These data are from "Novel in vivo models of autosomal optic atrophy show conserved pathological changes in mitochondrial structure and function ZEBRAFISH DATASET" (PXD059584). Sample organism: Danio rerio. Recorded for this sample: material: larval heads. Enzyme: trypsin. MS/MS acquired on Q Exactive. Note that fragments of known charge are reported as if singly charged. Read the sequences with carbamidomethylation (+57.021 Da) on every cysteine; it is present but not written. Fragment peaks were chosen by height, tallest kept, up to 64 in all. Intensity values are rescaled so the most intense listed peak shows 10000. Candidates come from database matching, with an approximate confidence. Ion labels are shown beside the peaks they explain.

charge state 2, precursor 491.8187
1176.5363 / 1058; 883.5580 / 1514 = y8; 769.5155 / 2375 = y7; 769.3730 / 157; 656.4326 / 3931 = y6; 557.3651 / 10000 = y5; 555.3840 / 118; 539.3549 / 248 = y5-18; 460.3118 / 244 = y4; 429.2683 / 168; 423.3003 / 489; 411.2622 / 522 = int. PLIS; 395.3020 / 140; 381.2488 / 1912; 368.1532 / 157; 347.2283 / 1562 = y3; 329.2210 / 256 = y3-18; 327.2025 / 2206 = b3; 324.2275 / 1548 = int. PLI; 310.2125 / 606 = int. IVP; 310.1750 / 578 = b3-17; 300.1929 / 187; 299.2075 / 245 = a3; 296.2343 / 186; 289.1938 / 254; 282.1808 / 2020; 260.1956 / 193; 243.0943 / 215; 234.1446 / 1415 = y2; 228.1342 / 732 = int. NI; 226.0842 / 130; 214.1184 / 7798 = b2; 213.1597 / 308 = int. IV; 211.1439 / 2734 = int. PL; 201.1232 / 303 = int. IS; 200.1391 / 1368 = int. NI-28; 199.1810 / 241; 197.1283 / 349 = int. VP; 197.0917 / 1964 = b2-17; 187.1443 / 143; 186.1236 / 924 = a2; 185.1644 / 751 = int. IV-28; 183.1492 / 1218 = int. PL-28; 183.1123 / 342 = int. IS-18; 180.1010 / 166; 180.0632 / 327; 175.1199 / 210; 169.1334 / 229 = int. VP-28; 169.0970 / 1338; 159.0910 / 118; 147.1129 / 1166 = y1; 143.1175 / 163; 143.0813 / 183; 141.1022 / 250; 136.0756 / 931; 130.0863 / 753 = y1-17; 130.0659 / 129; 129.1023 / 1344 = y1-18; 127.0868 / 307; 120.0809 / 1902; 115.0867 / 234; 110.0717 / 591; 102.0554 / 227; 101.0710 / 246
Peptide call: VNIVPLISK - near certain
Elemental formula: C46H83N11O12; Monoisotopic mass: 981.6223 Da; Precursor mass error: +0.6 ppm; Explained intensity: 77%; Bonds covered: 8 of 8; Protein match: Septin (septin5b, A0A8M9PTI3); Residues: 180-188; Order taken from the database: none